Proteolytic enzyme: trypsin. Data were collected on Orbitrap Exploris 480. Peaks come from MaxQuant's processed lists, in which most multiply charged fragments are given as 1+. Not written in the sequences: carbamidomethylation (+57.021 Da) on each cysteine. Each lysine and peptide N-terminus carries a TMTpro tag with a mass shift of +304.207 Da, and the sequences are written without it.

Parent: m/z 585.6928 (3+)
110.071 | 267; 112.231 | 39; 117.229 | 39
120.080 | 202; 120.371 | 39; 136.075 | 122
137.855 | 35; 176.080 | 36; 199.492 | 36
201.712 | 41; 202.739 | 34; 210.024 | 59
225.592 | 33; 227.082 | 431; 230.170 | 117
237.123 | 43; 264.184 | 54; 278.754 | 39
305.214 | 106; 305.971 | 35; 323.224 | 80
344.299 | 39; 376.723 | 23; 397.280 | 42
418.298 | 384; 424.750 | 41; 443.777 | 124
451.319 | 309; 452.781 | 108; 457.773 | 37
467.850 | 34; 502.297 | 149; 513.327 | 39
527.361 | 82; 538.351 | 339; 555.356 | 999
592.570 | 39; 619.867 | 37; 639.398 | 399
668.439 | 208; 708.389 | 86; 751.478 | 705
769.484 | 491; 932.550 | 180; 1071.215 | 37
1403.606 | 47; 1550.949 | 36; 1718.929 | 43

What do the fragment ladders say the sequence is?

Charge 3+ and m/z 585.6928 put the neutral mass of the precursor at 1754.057 Da.

Start at 19.018 (water plus a proton) and follow the y series from the C-terminus:
y1 451.319: +432.301 = K(+304.21)
y2 538.351: +87.032 = S
y3 639.398: +101.047 = T
Step from the last y ion to MH+: 1115.67 = a gap, not read here

Beginning at a proton (1.007), read the b ions from the N-terminus:
b1 418.298: +417.291 = L/I with the terminal +304.21
b2 555.356: +137.058 = H
b3 668.439: +113.083 = L/I
b4 769.484: +101.045 = T
b5 932.550: +163.066 = Y

b 932.550 plus y 639.398 differs from the neutral mass plus two protons by 184.12 = a gap, perhaps A + L/I

These steps get as far as LHLTY[184.12]TSK, leaving the gaps open. Read L as L or I.

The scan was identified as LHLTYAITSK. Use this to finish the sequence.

- AI: calculated 184.121, observed 184.12
Whole peptide: calculated 1754.059 Da, measured 1754.057.

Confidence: 99%
Matched peaks: 110.071 is imm. H, 136.075 is imm. Y, 305.214 is intact tag, 418.298 is b(1), 451.319 is y(1), 457.773 is b(5)-H2O^2+, 502.297 is b(6)^2+, 527.361 is a(2), 538.351 is y(2), 555.356 is b(2), 639.398 is y(3), 668.439 is b(3), 751.478 is b(4)-H2O, 769.484 is b(4), 932.550 is b(5)